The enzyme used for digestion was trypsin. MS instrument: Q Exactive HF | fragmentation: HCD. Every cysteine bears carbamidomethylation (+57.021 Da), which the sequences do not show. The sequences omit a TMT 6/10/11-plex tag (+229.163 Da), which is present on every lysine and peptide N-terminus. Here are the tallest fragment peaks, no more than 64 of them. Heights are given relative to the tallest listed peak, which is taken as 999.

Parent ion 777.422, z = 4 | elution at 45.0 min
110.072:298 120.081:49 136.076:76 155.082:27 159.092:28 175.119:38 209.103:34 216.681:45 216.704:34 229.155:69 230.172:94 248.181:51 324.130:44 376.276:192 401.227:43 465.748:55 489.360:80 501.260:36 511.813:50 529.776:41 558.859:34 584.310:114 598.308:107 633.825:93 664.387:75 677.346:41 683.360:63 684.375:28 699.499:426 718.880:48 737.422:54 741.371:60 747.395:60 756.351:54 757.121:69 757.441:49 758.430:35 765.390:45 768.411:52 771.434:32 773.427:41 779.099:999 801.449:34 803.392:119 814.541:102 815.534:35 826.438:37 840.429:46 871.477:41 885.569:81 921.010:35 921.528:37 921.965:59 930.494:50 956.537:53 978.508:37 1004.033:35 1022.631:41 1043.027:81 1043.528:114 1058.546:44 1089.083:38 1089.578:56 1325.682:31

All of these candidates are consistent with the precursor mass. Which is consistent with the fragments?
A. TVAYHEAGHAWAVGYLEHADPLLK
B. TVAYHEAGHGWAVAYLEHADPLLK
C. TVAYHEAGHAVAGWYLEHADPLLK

Answer C: TVAYHEAGHAVAGWYLEHADPLLK. Match counts for b and y ions: 25 for A, 23 for B and 29 for C.

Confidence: near certain
Interpreted peaks: 376.276 y1+; 489.360 y2+; 699.499 y4+; 885.569 y6+; 1022.631 y7+; 511.813 y7++; 871.477 y13++; 921.010 y14++; 956.537 y15++; 1089.083 y18++; 664.387 b4+; 801.449 b5+; 401.227 b5++; 930.494 b6+; 465.748 b6++; 501.260 b7++; 1058.546 b8+; 529.776 b8++; 598.308 b9++; 633.825 b10++; 683.360 b11++; 718.880 b12++; 747.395 b13++; 840.429 b14++; 921.965 b15++; 978.508 b16++; 1043.027 b17++; 741.371 b18+++; 803.392 b20+++; 209.103 int(HA); 324.130 int(HAD); 110.072 H immonium; 136.076 Y immonium; 159.092 W immonium; 230.172 whole tag; 1043.528 b17++ isotope; 1089.578 y18++ isotope